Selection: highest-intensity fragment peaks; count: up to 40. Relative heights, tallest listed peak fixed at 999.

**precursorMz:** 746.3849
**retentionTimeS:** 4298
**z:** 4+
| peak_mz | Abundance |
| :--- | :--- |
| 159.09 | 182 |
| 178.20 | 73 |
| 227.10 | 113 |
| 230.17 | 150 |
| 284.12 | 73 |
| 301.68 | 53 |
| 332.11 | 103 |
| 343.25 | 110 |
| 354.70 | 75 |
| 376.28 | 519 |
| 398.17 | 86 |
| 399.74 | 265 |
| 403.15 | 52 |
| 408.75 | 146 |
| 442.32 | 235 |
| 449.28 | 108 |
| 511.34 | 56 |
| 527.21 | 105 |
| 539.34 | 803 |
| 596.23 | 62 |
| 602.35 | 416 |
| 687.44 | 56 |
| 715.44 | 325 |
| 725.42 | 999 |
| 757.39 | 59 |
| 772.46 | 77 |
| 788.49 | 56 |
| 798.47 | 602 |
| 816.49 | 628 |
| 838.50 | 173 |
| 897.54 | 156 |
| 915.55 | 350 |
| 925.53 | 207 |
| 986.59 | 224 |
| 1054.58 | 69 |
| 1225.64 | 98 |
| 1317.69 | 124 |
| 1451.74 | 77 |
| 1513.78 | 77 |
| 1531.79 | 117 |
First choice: [TMT6plex]-LVC[Carbamidomethyl]LTVATDDVDPEGNESIWYK[TMT6plex]
Match confidence: 99%
Not ruled out: none
Elemental formula: C127[13C]8H210N28[15N]2O43S
Theoretical neutral mass: 2981.5098 Da
Error: +0.2 ppm
Share of listed intensity explained: 89%
Bond coverage: 16 of 21
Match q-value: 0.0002
Source protein: Dimethylglycine dehydrogenase, mitochondrial (Dmgdh, Q9DBT9)
Position in protein: 765-786
Precursor neutral mass: 2981.510 Da
Order not shown by the fragments: T8-D10, V11-D12, P13-E14, G15-N16
Annotation: 725.42 [y3+]; 539.34 [y2+]; 816.49 [b5+]; 798.47 [b5-H2O+]; 376.28 [y1+]; 602.35 [b3+]; 915.55 [b6+]; 715.44 [b4+]; 442.32 [b2+]; 986.59 [b7+]; 925.53 [y5+]; 159.09 [W immonium]; 838.50 [y4+]; 897.54 [b6-H2O+]; 230.17 [cleaved tag]; 1317.69 [b10+]; 1531.79 [b12+]; 227.10 [PE internal]; 343.25 [b1+]; 527.21 [PEGNE internal]; 332.11 [TDD internal]; 1225.64 [y8+]; 398.17 [PEGN internal]; 1451.74 [y10+]; 1513.78 [b12-H2O+]; 354.70 [y3-NH3++]; 284.12 [PEG internal]; 1054.58 [y6+]; 788.49 [a5+]; 687.44 [a4+]; 403.15 [ATDD internal]

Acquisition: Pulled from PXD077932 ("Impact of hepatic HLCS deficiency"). Sample from Mus musculus. Experimental condition: run type: fraction series; material: liver; genotype: Hlcs floxed; time: 24 h fasted; tmt mix: eGFP-injected control and iCre-injected Hlcs liver knockout; fraction: 7. The proteins had been digested by trypsin. The instrument in this experiment was Orbitrap Fusion Lumos; ions were fragmented by HCD.